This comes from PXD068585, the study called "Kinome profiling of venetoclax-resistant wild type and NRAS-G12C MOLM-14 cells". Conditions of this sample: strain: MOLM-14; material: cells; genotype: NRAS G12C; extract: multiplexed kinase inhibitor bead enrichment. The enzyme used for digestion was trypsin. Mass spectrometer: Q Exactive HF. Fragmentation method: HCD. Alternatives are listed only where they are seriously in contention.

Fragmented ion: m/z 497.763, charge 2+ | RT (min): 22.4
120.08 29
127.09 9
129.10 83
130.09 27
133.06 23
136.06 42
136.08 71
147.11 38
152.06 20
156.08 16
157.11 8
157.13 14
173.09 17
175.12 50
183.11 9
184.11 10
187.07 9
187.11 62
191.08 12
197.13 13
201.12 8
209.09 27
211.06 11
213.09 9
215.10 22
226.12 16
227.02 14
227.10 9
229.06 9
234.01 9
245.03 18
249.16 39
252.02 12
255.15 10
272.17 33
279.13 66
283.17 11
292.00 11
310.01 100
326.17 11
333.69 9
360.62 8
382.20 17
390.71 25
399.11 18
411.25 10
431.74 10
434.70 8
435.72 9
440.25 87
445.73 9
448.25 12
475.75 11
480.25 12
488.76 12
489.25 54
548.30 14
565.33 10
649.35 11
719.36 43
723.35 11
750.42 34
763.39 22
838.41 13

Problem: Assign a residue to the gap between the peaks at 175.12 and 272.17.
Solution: Subtraction gives 97.05, which matches the residue mass of proline (P) (97.05).

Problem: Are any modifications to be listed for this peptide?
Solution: None to report.

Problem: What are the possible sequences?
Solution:
  DVNTHRPR (high)

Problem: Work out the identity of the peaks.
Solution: {"157.11": "y1-18", "175.12": "y1", "187.11": "a2", "215.10": "b2", "255.15": "y2-17", "272.17": "y2", "283.17": "y4^2", "333.69": "y5^2", "382.20": "y6-17^2", "390.71": "y6^2", "411.25": "y3-17", "431.74": "y7-17^2", "440.25": "y7^2", "488.76": "precursor-18^2", "489.25": "precursor-17^2", "548.30": "y4-17", "565.33": "y4", "649.35": "y5-17", "723.35": "b6", "763.39": "y6-17"}

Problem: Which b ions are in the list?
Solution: b2 and b6.

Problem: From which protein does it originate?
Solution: Casein kinase II subunit alpha (CSNK2A1, P68400), residues 14 to 21; the same sequence is also encoded elsewhere (other genes: 1).

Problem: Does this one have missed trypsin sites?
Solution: No site was missed.

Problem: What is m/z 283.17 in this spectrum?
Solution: m/z 283.17 represents y4^2, namely the last 4 residues (HRPR), charge 2+.